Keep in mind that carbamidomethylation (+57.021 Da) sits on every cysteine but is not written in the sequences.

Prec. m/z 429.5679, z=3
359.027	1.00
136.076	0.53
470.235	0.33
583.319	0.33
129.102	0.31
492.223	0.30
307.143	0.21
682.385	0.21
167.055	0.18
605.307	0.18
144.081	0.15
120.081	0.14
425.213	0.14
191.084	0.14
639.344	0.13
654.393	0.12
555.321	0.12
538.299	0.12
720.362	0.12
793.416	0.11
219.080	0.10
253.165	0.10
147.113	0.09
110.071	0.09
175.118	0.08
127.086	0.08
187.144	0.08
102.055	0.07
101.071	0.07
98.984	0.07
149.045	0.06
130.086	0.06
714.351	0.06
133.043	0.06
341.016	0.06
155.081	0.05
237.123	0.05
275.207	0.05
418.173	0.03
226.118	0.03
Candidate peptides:
  RPSEIVIGQCK (prob. 99%)
Modified residues: only the fixed ones
Chemical formula: C54H95N17O17S
Calculated mass: 1285.6813 Da
Bond coverage: 6 of 10
Order not fixed by the main ion series: R1-E4, G8-Q9
Peak assignments:
359.027	1.00 (?)
136.076	0.53 (?)
470.235	0.33 (b4)
583.319	0.33 (b5)
129.102	0.31 (y1-H2O)
492.223	0.30 (y4)
307.143	0.21 (y2)
682.385	0.21 (b6)
167.055	0.18 (?)
605.307	0.18 (y5)
144.081	0.15 (?)
120.081	0.14 (?)
425.213	0.14 (?)
191.084	0.14 (?)
639.344	0.13 (?)
654.393	0.12 (a6)
555.321	0.12 (a5)
538.299	0.12 (?)
720.362	0.12 (?)
793.416	0.11 (?)
219.080	0.10 (?)
253.165	0.10 (?)
147.113	0.09 (y1)
110.071	0.09 (?)
175.118	0.08 (?)
127.086	0.08 (?)
187.144	0.08 (?)
102.055	0.07 (Imm-E)
101.071	0.07 (Imm-Q)
98.984	0.07 (?)
149.045	0.06 (?)
130.086	0.06 (y1-NH3)
714.351	0.06 (?)
133.043	0.06 (Imm-C(cam))
341.016	0.06 (?)
155.081	0.05 (?)
237.123	0.05 (?)
275.207	0.05 (?)
418.173	0.03 (y3-NH3)
226.118	0.03 (?)

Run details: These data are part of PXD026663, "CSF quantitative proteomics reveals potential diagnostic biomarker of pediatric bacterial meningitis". Source species: Homo sapiens. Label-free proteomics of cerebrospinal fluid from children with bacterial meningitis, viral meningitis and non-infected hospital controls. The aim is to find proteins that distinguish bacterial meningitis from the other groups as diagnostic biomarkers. Recorded for this sample: material: cerebrospinal fluid. The protease here was trypsin. The instrument used was Q Exactive. The peak lists were processed by MaxQuant, which moves fragments of known charge to their 1+ m/z.